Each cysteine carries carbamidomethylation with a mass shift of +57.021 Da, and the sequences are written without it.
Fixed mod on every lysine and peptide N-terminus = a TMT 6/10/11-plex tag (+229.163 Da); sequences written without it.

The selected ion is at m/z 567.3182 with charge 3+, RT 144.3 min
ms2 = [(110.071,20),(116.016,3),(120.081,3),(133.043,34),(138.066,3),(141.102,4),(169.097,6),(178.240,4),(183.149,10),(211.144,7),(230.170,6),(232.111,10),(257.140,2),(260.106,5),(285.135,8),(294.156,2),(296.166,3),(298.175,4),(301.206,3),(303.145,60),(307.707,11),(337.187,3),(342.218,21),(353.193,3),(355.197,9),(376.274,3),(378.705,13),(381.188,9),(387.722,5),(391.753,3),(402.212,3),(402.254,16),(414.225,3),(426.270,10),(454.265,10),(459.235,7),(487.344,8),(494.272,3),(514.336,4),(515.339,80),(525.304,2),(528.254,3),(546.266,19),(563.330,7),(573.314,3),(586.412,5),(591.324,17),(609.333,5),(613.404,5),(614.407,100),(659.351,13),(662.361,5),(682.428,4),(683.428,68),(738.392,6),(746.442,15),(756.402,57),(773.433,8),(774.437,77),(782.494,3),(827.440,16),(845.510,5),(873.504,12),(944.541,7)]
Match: ITAVCNFLTYIR
Confidence: uncertain, 60%
Competing matches: none of these - uncertain, 40%
Precursor neutral mass: 1698.933 Da
What each peak is: 120.081 (Imm-F); 133.043 (Imm-C(cam)); 230.170 (intact tag); 487.344 (a3); 515.339 (b3); 586.412 (a4); 614.407 (b4); 746.442 (a5); 774.437 (b5)

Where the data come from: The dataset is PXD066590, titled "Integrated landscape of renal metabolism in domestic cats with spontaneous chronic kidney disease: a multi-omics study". Sample: Felis catus. Experimental condition: material: kidney medulla. Enzyme: trypsin. Acquisition instrument: Orbitrap Fusion Lumos.